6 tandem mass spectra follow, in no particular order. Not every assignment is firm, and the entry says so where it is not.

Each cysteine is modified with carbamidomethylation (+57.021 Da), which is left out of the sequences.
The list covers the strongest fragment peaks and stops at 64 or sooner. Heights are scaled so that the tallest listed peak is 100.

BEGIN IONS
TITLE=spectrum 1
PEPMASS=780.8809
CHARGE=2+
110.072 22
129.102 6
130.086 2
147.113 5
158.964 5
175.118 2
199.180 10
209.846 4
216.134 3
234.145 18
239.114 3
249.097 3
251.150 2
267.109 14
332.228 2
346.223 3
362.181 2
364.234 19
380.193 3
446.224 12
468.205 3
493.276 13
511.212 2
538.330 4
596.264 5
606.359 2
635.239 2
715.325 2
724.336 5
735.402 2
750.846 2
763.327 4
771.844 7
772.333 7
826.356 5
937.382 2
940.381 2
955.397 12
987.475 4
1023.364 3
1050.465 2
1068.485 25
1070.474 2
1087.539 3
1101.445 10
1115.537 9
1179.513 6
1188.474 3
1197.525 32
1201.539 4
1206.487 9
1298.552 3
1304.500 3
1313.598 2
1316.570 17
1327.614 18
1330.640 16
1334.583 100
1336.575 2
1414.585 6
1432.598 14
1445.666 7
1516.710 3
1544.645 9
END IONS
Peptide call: LIHELETEQPDSK + a sodium ion in place of a proton (+21.982 Da) (site open)
Chance of being right: 0.90
Ions assigned: 110.072 immonium H, 129.102 y1-H2O, 130.086 y1-NH3, 147.113 y1, 199.180 a2, 216.134 y2-H2O, 234.145 y2, 239.114 internal-HE-CO, 249.097 internal-HE-H2O, 251.150 internal-IH, 267.109 internal-HE, 346.223 b3-H2O, 362.181 internal-IHE-H2O, 364.234 b3, 380.193 internal-IHE, 446.224 y4, 493.276 b4, 606.359 b5, 715.325 y12-H2O++, 724.336 y12++, 735.402 b6, 826.356 y7, 937.382 y8-H2O, 955.397 y8, 987.475 b8, 1050.465 y9-H2O, 1068.485 y9, 1087.539 a9, 1115.537 b9, 1179.513 y10-H2O, 1197.525 y10, 1316.570 y11-H2O, 1327.614 b11, 1334.583 y11

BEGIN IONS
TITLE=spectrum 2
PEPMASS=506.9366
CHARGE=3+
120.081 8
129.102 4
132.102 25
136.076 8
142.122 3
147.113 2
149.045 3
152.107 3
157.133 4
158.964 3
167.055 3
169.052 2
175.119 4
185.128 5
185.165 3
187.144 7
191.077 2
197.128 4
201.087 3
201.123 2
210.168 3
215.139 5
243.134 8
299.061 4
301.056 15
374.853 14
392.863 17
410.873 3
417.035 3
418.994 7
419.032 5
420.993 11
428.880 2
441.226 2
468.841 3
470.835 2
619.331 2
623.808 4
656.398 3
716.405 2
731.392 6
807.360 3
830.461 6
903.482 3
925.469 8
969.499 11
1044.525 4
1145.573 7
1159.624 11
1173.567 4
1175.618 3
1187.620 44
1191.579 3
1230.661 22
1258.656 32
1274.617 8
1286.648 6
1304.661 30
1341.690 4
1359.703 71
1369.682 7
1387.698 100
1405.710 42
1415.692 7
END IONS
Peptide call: none found

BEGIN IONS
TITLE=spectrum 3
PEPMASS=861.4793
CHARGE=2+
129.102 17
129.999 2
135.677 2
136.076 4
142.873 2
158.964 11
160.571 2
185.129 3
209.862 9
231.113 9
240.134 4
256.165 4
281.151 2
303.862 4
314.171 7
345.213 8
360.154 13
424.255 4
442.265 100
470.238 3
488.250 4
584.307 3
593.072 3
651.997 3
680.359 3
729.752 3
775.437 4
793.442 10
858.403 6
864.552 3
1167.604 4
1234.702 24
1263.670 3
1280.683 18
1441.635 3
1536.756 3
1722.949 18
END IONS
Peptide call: [Delta:H(2)C(2)]-FGEKPDGTPVLIPPTK
Chance of being right: 0.30
Ions assigned: 129.102 y1-H2O, 231.113 b2, 345.213 y3, 360.154 b3, 424.255 y4-H2O, 442.265 y4, 470.238 b4-H2O, 488.250 b4, 584.307 b11++, 858.403 b8, 864.552 y8, 1167.604 b11, 1234.702 y12, 1263.670 b12-NH3, 1280.683 b12

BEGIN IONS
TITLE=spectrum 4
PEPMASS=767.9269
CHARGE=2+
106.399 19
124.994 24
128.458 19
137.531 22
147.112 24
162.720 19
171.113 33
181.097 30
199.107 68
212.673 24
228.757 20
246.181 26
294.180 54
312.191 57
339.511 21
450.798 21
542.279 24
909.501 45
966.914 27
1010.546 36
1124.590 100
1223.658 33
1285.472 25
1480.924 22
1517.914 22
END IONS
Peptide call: PTLVNTFTASSAVVK
Chance of being right: 0.99
Matched intensity: 62%
Specificity: one end was not made by the enzyme
Order not fixed by the main ion series: P1-T2, F7-V13
Ions assigned: 147.112 y1, 171.113 a2, 181.097 b2-H2O, 199.107 b2, 246.181 y2, 294.180 b3-H2O, 312.191 b3, 909.501 y9, 1010.546 y10, 1124.590 y11, 1223.658 y12

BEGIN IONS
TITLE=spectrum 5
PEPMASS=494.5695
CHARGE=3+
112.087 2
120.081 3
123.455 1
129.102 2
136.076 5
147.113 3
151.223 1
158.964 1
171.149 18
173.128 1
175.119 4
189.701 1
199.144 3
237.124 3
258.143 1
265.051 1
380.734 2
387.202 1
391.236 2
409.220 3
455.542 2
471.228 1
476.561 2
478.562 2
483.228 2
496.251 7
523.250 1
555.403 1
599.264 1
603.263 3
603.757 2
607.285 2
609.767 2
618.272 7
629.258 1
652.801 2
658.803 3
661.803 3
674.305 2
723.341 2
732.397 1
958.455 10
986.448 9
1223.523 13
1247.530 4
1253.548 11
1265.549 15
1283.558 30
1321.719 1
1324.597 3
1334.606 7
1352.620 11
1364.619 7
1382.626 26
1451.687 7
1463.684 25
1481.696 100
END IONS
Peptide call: unidentified

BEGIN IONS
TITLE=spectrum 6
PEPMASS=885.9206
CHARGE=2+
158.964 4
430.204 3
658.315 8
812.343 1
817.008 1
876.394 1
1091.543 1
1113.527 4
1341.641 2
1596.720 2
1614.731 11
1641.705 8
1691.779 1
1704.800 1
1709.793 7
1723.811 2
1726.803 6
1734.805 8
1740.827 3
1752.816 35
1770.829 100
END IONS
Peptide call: SRADLDKPATGSSSGGSR, carrying a sodium ion in place of a proton (+21.982 Da) at an undetermined site
Chance of being right: 0.40
Ions assigned: 430.204 b4, 1091.543 y12, 1341.641 y14, 1596.720 b17, 1770.829 precursor

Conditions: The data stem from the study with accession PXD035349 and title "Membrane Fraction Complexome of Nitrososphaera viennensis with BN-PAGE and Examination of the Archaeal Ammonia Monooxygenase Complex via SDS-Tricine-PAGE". Biological source: Nitrososphaera viennensis EN76. The protease used was trypsin. The instrument used was Q Exactive HF. The software merged each recognised isotope cluster into one peak at charge 1.